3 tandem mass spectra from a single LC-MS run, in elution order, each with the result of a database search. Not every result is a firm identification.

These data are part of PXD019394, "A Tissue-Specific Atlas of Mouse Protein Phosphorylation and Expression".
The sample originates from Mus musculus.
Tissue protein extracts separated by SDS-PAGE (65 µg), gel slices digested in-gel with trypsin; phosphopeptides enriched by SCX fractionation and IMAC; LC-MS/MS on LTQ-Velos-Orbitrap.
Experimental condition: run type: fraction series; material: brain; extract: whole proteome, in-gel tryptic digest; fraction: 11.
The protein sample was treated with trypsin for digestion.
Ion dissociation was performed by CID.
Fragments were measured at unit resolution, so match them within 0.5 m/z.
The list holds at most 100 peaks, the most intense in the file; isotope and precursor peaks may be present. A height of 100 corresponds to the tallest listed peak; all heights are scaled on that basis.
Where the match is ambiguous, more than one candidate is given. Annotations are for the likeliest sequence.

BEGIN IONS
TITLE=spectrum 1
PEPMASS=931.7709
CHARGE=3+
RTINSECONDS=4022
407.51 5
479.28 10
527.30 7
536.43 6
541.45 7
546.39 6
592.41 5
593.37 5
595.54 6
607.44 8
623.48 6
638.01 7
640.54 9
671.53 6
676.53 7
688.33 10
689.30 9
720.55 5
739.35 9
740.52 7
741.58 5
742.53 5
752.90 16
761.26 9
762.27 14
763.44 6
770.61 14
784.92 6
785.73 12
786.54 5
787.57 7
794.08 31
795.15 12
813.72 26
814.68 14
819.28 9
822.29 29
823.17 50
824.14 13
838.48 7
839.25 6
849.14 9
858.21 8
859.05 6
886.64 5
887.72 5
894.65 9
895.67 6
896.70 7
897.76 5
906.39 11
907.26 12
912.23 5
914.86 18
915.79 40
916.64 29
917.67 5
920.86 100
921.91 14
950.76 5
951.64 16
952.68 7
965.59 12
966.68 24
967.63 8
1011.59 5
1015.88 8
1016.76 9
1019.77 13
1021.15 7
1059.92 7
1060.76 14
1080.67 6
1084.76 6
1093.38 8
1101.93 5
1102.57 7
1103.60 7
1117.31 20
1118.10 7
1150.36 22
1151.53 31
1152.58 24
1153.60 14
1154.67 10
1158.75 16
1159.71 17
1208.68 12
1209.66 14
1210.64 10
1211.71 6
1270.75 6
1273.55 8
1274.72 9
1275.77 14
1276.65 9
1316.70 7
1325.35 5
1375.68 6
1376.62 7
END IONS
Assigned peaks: 479.28 y4, 592.41 y5, 739.35 y6, 886.64 y7, 1102.57 y9, 1159.71 y10, 1274.72 y11, 1375.68 y12, 688.33 y12²⁺, 794.08 y14²⁺, 822.29 y15²⁺, 914.86 y17²⁺, 1015.88 y19²⁺, 676.53 b7, 965.59 b10
Potential peptides: {"HTGPGILSMANAGPNTN(deam)GSQ(deam)FFIC(cam)TAK": "75%", "HTGPGILSMAN(deam)AGPNTN(deam)GSQFFIC(cam)TAK": "10%", "HTGPGILSMANAGPN(deam)TN(deam)GSQFFIC(cam)TAK": "5%"}
Protein's organism: Mus musculus

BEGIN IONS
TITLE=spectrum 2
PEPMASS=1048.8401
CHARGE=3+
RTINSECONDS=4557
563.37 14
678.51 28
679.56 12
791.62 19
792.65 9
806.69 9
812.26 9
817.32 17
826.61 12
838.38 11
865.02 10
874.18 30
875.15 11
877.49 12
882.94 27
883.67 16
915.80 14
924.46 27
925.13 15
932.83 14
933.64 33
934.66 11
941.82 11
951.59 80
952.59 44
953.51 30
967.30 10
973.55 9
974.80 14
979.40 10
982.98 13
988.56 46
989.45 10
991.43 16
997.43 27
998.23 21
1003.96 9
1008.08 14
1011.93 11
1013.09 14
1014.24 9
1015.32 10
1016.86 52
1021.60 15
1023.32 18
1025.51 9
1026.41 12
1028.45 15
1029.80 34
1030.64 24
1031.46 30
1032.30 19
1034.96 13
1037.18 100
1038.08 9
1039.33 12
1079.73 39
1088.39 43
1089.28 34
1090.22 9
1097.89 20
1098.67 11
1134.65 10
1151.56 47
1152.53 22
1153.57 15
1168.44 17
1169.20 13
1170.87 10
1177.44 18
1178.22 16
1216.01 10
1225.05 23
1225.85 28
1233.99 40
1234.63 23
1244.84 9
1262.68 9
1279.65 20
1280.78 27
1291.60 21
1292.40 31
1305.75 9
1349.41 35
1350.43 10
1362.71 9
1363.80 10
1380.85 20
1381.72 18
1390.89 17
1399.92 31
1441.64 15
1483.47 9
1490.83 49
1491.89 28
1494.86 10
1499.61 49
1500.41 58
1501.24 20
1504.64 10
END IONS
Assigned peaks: 563.37 y5, 678.51 y6, 791.62 y7, 951.59 y8, 1151.56 y10, 1279.65 y11, 1380.85 y12, 1305.75 b11, 1362.71 b12, 1504.64 b14, 826.61 b15²⁺, 933.64 b17²⁺, 1097.89 b20²⁺, 1233.99 b22²⁺, 1349.41 b24²⁺, 1399.92 b25²⁺, 1499.61 b27²⁺, 874.18 b16-H2O²⁺, 1490.83 b27-H2O²⁺, 679.56 y6 isotope, 792.65 y7 isotope, 952.59 y8 isotope, 1152.53 y10 isotope, 1381.72 y12 isotope
Potential peptides: {"GQ(deam)FHEFQESTIGAAFLTQTVC(cam)LDDTTVK": "45%", "GQFHEFQ(deam)ESTIGAAFLTQTVC(cam)LDDTTVK": "40%"}
Protein's organism: Mus musculus

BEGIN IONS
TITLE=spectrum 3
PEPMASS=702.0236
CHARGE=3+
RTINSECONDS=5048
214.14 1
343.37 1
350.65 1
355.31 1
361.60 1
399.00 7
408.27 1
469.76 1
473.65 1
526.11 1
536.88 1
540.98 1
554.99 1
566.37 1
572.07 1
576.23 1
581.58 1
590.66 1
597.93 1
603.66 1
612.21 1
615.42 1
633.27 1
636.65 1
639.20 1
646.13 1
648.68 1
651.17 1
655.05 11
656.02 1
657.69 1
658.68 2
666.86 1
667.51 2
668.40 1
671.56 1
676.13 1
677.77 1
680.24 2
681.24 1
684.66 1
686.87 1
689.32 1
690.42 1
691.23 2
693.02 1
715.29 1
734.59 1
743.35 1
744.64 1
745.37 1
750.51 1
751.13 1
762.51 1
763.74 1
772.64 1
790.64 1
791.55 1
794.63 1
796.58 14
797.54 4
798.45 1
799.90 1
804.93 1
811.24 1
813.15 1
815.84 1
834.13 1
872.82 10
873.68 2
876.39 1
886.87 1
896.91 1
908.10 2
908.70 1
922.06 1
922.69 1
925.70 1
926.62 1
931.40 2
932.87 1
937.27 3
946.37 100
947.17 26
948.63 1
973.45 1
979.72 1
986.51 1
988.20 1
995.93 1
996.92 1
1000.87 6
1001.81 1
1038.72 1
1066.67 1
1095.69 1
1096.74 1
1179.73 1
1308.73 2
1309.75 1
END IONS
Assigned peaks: 796.58 y7, 399.00 y7²⁺, 872.82 y16²⁺, 946.37 y17²⁺, 1308.73 b12, 655.05 b12²⁺, 931.40 b17²⁺, 937.27 y17-H2O²⁺, 797.54 y7 isotope, 1309.75 b12 isotope
Potential peptides: {"NVFDEAILAALEPPETQPK, carrying a sodium ion in place of a proton (+21.982 Da) at an undetermined site": "40%"}